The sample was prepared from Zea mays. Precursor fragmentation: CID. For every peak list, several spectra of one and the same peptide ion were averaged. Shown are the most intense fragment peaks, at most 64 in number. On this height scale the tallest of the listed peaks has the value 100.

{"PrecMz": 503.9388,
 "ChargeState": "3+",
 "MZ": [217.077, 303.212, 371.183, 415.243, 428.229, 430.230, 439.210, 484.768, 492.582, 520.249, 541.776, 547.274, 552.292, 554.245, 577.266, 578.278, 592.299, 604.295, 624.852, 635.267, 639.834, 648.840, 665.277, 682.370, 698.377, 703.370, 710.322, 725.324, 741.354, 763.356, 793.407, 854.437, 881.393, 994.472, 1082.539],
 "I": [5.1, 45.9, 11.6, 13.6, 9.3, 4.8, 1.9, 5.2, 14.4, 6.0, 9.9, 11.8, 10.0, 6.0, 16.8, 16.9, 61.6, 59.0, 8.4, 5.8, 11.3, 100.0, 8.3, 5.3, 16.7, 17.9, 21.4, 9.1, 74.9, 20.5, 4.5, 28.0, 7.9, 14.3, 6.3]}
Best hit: NVLTDILHGEDKR
Probability correct: 0.99
Molecular formula: C64H108N20O22
Monoisotopic mass: 1508.7947 Da
Explained intensity: 66%
Order not fixed by the main ion series: D5-I6, E10-D11, K12-R13
What each peak is: 303.21: y(2), 547.27: y(4), 604.30: y(5), 741.35: y(6), 371.18: y(6)++, 854.44: y(7), 1082.54: y(9), 541.78: y(9)++, 592.30: y(10)++, 648.84: y(11)++, 698.38: y(12)++, 639.83: y(11)-H2O++, 217.08: internal TD